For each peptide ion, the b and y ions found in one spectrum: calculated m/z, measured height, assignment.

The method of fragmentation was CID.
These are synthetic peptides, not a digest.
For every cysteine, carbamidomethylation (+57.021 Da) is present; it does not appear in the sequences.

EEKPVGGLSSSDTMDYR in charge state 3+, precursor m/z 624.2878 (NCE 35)
175.1190;1.2(y1) 227.1082;7.3(y3^2) 259.0925;5.8(b2) 292.1579;2.4(b5^2) 292.6285;2.4(y4^2) 338.1823;49.2(y2)
343.1523;3.6(y5^2) 349.1794;1.8(b7^2) 387.1874;1.8(b3) 400.6658;5.7(y6^2) 405.7214;6.2(b8^2) 444.1818;7.6(y7^2)
449.2375;22.4(b9^2) 453.2092;29.5(y3) 484.2402;21.4(b4) 487.6978;35.6(y8^2) 492.7535;8.4(b10^2) 531.2139;52.0(y9^2)
584.2497;78.9(y4) 587.7559;41.6(y10^2) 593.7830;100.0(b12^2) 616.2666;91.6(y11^2) 640.3301;2.4(b6) 644.3068;19.1(b13^2)
644.7773;19.1(y12^2) 685.2974;64.3(y5) 694.3115;8.7(y13^2) 697.3515;6.2(b7) 709.8270;12.3(b14^2) 742.8380;8.4(y14^2)
767.3405;36.6(b15^2) 800.3243;61.5(y6) 806.8854;9.5(y15^2) 810.4356;14.0(b8) 848.8722;11.8(b16^2) 871.4067;11.1(y16^2)
887.3564;57.6(y7) 897.4677;8.4(b9) 974.3884;37.8(y8) 984.4996;6.2(b10) 1061.4204;17.1(y9) 1071.5317;1.4(b11)
1174.5045;0.2(y10) 1186.5586;1.3(b12) 1288.5474;0.4(y12)

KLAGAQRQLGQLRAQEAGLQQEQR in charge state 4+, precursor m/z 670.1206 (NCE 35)
242.1863;9.2(b2) 242.4854;9.2(b7^3) 285.1716;6.8(b8^3) 285.1739;6.8(b6^2) 303.1775;68.9(y2) 313.2234;5.8(b3)
322.8663;0.6(b9^3) 344.6723;3.9(y5^2) 363.2245;8.2(b7^2) 370.2449;5.0(b4) 384.5596;0.9(b11^3) 401.2143;4.4(y6^2)
422.2543;2.6(b12^3) 427.2538;5.7(b8^2) 432.2201;19.1(y3) 441.2820;3.9(b5) 465.2436;3.0(y8^2) 471.9113;3.0(y12^3)
474.2880;3.3(b13^3) 483.7958;10.2(b9^2) 497.9671;4.0(b14^3) 512.3065;4.7(b10^2) 529.7649;1.7(y9^2) 540.6533;8.7(b15^3)
552.2922;3.4(y14^3) 560.2787;69.6(y4) 569.3406;11.2(b6) 571.2993;7.9(y15^3) 576.3358;3.4(b11^2) 583.6675;37.4(b16^3)
593.7942;6.8(y10^2) 607.3465;30.2(b17^3) 608.9940;7.8(y16^3) 626.3536;50.1(b18^3) 629.3127;6.7(y11^2) 632.8779;5.3(b12^2)
651.6802;7.9(y17^3) 664.0483;1.2(b19^3) 688.3373;57.1(y5) 703.7139;14.4(y18^3) 706.7346;78.0(b20^3) 707.3633;78.0(y12^2)
710.9284;5.0(b13^2) 725.4417;8.1(b7) 746.4001;37.9(y19^3) 746.4470;37.9(b14^2) 749.4207;28.5(b21^3) 763.9053;11.6(y13^2)
770.0792;15.2(y20^3) 792.4349;27.4(b22^3) 801.4213;12.5(y6) 812.7653;10.1(y22^3) 827.9346;14.0(y14^2) 835.1211;10.9(b23^3)
856.4454;68.6(y15^2) 858.4428;36.6(y7) 874.9976;47.5(b16^2) 910.5161;25.2(b17^2) 912.9874;22.9(y16^2) 929.4799;23.7(y8)
939.0269;100.0(b18^2) 966.5844;3.6(b9) 977.0167;32.0(y17^2) 995.5688;69.1(b19^2) 1023.6058;2.4(b10) 1055.0673;0.6(y18^2)
1058.5225;8.0(y9) 1059.5981;36.9(b20^2) 1119.0966;0.8(y19^2) 1151.6643;0.6(b11) 1154.6151;0.8(y20^2) 1186.5811;1.8(y10)
1188.1488;5.6(b22^2) 1218.6444;0.1(y22^2) 1257.6182;3.5(y11) 1264.7484;0.1(b12) 1275.1864;0.1(y23^2) 1413.7194;0.1(y12)
1491.8866;0.2(b14)

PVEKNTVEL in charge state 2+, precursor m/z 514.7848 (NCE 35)
197.1284;16.6(b2) 261.1445;8.8(y2) 284.6581;2.3(b5^2) 326.1711;11.5(b3) 335.1819;4.6(b6^2) 352.2029;0.5(y6^2)
360.2129;3.1(y3) 384.7162;15.0(b7^2) 449.2375;100.0(b8^2) 454.2660;2.6(b4) 461.2606;1.9(y4) 568.3090;31.2(b5)
575.3035;0.2(y5) 669.3566;10.6(b6) 703.3985;3.3(y6) 768.4250;72.9(b7) 832.4411;11.9(y7) 897.4677;10.5(b8)
931.5095;1.6(y8)